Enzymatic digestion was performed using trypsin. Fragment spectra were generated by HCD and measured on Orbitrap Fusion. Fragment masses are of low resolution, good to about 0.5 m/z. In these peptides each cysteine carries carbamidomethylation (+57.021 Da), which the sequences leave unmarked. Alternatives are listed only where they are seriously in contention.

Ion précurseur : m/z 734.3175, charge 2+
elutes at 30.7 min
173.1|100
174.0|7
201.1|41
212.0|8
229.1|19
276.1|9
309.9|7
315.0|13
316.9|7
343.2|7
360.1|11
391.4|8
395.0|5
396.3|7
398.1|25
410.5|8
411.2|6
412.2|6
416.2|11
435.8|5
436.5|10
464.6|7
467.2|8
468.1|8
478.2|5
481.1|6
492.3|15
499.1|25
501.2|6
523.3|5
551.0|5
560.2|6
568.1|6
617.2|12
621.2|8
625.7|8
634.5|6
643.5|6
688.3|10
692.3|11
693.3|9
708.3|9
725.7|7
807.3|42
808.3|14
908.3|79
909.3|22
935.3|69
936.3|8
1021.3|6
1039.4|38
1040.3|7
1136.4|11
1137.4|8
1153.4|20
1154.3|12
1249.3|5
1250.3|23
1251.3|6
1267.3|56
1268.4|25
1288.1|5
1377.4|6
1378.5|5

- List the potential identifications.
  TVNNMTDAESEEK (prob. 99%)

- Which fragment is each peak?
  173.1 a2
908.3 y8
1267.3 y11
807.3 y7
201.1 b2
1039.4 y9
1268.4 y11 13C
909.3 y8 13C
1153.4 y10
492.3 y4
808.3 y7 13C
315.0 b3
1154.3 y10 13C
1136.4 y10-NH3
692.3 y6
276.1 y2
621.2 y5
1137.4 y10-NH3 13C
1040.3 y9 13C
411.2 b4-H2O
560.2 b5
568.1 y10-H2O(2+)
1021.3 y9-H2O

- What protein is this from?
  LPXTG-motif cell wall anchor domain protein (HMPREF0389_01424, D6GTI6), residues 843 to 855.

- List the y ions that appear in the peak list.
  y2, y4, y5, y6, y7, y8, y9, y10 and y11.